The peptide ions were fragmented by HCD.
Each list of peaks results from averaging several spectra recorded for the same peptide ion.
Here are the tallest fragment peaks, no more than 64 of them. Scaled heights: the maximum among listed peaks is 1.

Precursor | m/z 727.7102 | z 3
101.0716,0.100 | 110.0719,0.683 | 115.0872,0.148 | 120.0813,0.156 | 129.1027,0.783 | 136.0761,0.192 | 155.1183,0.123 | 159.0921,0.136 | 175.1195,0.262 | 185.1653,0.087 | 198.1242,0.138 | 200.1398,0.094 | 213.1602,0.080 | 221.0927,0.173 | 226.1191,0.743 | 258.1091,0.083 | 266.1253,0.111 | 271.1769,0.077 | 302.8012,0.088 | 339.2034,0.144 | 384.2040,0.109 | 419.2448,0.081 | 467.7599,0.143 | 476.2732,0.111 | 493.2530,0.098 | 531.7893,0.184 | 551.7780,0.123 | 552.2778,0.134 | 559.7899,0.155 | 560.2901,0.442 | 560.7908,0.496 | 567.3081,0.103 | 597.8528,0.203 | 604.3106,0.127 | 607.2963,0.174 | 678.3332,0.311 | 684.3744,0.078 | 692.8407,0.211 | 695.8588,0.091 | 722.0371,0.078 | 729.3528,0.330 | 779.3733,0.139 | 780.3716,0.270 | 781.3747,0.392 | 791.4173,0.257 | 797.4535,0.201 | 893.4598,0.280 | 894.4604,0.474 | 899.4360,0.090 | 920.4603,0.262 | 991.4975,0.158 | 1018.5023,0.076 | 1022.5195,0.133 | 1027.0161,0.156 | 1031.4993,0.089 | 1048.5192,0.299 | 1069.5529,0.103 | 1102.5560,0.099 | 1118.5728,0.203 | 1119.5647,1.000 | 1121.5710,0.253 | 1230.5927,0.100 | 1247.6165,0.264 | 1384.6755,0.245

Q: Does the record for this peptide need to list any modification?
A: Nope.

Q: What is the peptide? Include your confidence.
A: KAAIDNAIHQAQELANGFNR (confidence 99%)

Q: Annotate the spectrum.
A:
101.0716: immonium Q
110.0719: immonium H
120.0813: immonium F
175.1195: y1
200.1398: b2
258.1091: internal-QE
266.1253: internal-HQ
271.1769: b3
467.7599: b9++
493.2530: y4
531.7893: b10++
567.3081: b11++
607.2963: y5
678.3332: y6
684.3744: b7
692.8407: y12++
695.8588: b13++
722.0371: prec-NH3+++
791.4173: y7
797.4535: b8
899.4360: y16++
920.4603: y8
991.4975: y18++
1018.5023: y19-NH3++
1027.0161: y19++
1031.4993: y9-NH3
1048.5192: y9
1119.5647: y10
1230.5927: y11-NH3
1247.6165: y11
1384.6755: y12

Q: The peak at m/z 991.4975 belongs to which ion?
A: The ion at m/z 991.4975 is y18++, corresponding to the last 18 residues (AIDNAIHQAQELANGFNR), charge 2+.